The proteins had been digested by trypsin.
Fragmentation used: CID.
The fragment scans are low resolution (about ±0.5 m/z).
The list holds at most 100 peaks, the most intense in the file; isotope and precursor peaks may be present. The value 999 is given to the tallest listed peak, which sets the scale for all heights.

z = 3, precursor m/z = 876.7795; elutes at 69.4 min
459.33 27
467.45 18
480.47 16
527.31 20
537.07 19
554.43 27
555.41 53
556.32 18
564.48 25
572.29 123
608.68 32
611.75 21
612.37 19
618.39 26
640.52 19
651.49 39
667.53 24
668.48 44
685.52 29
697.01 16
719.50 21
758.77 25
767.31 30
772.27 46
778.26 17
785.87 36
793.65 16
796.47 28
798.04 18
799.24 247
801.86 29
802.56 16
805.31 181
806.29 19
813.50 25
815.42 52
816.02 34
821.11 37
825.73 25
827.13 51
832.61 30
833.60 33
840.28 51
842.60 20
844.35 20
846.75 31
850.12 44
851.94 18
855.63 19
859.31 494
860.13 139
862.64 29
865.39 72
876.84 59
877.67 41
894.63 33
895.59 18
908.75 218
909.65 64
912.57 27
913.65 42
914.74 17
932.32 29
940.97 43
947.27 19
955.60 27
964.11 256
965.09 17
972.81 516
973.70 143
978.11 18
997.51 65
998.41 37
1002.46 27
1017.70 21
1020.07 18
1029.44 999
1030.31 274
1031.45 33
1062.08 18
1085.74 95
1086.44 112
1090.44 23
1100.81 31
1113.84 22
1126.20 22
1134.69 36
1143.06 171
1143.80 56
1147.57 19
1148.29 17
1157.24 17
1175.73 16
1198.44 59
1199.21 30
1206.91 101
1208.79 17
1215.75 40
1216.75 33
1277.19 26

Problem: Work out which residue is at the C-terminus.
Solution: Residue: lysine (K).

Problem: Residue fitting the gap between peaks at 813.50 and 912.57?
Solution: Delta = 99.07; match: valine (V) (residue mass 99.07).

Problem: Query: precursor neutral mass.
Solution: 2627.317 Da. Working: subtract the proton mass 1.00728 from the m/z, then multiply by 3.

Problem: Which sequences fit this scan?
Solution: SEQNLLQVSDLSVSVDEM[Oxidation]QILHK
Posterior probability: 98%

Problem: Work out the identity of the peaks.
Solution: 1029.44 is y8 | 1215.75 is y10 | 815.42 is y14++ | 859.31 is y15++ | 908.75 is y16++ | 972.81 is y17++ | 1085.74 is y19++ | 1143.06 is y20++ | 1206.91 is y21++ | 459.33 is b4 | 572.29 is b5 | 813.50 is b7 | 912.57 is b8 | 1086.44 is a10 | 1030.31 is y8 M+1 | 1216.75 is y10 M+1

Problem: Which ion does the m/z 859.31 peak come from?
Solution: The signal at m/z 859.31 is annotated y15++: the last 15 residues (SDLSVSVDEMQILHK), charge 2+.